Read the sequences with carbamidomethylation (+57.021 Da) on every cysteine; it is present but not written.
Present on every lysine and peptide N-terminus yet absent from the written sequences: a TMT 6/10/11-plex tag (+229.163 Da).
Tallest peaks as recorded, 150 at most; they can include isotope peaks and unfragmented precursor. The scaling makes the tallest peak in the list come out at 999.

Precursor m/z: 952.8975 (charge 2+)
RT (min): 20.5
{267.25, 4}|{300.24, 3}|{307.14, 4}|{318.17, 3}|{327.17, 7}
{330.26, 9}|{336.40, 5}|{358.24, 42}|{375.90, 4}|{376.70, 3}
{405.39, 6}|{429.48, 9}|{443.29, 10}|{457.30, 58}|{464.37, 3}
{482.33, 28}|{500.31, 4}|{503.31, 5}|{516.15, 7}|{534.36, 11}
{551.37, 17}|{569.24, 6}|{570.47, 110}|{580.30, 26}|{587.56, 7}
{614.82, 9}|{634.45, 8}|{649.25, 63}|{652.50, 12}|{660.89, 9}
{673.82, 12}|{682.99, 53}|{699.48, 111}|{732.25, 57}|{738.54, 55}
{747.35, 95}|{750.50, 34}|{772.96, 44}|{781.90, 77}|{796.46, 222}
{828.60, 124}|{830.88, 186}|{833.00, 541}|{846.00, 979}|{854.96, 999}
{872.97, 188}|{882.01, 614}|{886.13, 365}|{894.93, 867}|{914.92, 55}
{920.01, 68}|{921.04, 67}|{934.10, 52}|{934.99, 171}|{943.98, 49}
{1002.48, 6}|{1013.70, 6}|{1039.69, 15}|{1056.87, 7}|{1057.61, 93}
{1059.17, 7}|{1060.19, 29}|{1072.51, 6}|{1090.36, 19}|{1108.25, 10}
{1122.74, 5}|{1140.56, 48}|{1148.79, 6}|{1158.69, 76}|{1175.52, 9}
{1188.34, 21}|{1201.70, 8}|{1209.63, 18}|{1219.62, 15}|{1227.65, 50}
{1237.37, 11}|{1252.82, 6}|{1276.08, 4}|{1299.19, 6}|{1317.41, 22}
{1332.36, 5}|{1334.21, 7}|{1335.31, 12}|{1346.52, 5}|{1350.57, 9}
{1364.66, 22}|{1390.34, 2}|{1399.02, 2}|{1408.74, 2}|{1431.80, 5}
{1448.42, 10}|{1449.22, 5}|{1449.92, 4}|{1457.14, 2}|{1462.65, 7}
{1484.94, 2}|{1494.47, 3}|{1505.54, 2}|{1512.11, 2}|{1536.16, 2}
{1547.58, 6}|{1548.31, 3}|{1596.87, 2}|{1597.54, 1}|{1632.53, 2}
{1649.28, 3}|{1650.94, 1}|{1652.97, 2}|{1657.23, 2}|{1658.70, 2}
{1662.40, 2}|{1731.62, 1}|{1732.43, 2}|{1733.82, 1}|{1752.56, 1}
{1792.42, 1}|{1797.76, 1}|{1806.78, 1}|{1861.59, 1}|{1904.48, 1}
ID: QVIEEQTTS(ph)HES(ph)Q
Assignment confidence: medium
Other possibilities: QVIEEQTT(ph)SHES(ph)Q - very low
Protein: MAP kinase-activated protein kinase 5 (MAPKAPK5, Q8IW41) | Observed mass: 1903.780 Da
Annotation, taking the likeliest candidate: b11^2 (796.46); b12-98^2 (830.88); b5 (828.60); b4 (699.48); b3 (570.47); y5 or b11-98^2 (747.35); b7 (1057.61); b8 (1158.69); y5-98 (649.25); b2 (457.30); b10-98^2 (682.99); b9-98 (1227.65); precursor-18^2 (943.98); b8-18 (1140.56); b1 (358.24); y6-98 (750.50); y4-98 (482.33); y4 (580.30); y10-18 (1317.41); b10-98 (1364.66); y9-18 (1188.34); y11-98 (1350.57)

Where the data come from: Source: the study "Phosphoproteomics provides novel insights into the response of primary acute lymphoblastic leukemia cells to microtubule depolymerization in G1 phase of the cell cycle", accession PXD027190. The sample derives from Homo sapiens. The sample: strain: ALL-5 primary acute lymphoblastic leukemia cells; material: cells (G1 phase, elutriated); health: acute lymphoblastic leukemia; medium: Iscove's Modified Dulbecco's Medium with supplements; extract: phosphopeptide enriched (TiO2 and Fe-NTA). Digest: trypsin. Mass spectrometer: Orbitrap Fusion Lumos. Low-resolution MS/MS; allow 0.5 m/z on fragment masses.